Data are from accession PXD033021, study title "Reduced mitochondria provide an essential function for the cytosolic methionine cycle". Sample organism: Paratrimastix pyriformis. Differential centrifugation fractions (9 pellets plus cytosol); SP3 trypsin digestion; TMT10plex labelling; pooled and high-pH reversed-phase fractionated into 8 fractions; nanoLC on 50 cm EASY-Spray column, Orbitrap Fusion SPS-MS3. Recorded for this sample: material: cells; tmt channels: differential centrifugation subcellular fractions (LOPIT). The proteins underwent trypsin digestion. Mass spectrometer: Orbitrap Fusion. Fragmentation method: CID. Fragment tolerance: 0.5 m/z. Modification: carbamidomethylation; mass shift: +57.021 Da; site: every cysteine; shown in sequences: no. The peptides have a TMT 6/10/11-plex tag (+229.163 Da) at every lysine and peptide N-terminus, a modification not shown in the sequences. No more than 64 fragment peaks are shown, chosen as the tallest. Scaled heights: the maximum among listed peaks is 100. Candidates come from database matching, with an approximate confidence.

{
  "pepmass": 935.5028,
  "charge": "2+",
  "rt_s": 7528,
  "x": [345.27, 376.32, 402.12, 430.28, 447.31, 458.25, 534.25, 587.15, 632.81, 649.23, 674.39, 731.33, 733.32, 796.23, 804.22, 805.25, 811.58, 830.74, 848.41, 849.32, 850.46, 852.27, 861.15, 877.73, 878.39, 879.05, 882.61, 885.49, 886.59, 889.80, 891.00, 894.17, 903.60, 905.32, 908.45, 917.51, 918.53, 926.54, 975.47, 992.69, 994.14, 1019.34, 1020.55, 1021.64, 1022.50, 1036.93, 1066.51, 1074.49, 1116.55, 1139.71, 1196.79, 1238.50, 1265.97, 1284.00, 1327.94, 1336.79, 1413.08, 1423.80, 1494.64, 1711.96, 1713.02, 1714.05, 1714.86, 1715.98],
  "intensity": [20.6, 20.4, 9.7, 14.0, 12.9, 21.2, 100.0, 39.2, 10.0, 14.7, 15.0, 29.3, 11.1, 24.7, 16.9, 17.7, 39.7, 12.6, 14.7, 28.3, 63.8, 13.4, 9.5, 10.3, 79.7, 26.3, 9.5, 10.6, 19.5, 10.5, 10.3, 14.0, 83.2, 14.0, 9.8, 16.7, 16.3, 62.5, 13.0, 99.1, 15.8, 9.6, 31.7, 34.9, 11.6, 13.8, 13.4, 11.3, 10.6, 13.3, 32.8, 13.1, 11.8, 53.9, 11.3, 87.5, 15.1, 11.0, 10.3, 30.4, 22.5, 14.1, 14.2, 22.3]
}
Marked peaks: y1 = 376.32, y2 = 447.31, y3 = 534.25, y4 = 649.23, y5 = 796.23, y7 = 992.69, y8 = 1139.71, y9 = 1196.79, y10 = 1284.00, b1 = 345.27, b2 = 458.25, b3 = 587.15, b4 = 674.39, b5 = 731.33, b6 = 878.39, b7 = 975.47, b8 = 1074.49, b10 = 1336.79, b11 = 1423.80, b12 = 1494.64, a2 or y2-NH3 = 430.28, precursor-H2O^2 = 926.54
Suggested sequence: DIESGFPVFDSAK - near certain
Theoretical neutral mass: 1868.9926 Da | Matched intensity: 50% | Bond coverage: 12 of 12 | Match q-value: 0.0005 | Organism: Paratrimastix pyriformis | Observed mass: 1868.991 Da | Termini: one end was not made by the enzyme | Residues whose order the peaks leave open: none